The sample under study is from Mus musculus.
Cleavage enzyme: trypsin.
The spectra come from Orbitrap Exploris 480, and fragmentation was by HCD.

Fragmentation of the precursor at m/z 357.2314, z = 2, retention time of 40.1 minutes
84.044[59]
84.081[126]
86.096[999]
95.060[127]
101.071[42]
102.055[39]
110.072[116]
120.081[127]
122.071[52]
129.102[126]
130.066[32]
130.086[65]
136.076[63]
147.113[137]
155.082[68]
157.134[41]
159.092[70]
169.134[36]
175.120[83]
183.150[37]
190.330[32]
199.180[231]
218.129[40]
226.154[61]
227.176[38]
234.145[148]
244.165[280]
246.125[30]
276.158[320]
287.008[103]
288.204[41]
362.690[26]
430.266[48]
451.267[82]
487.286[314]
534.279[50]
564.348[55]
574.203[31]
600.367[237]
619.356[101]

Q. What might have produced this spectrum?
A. ILGPVSK
Posterior probability: 98%

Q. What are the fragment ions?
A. 86.10 (immonium L/I), 487.29 (y5), 600.37 (y6), 199.18 (a2), 234.15 (y2), 147.11 (y1), 84.08 (immonium K-NH3), 129.10 (y1-H2O), 155.08 (int(GP)), 130.09 (y1-NH3), 430.27 (y4), 227.18 (b2)

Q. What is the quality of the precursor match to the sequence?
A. The error is -0.1 ppm, given a calculated m/z of 357.2314.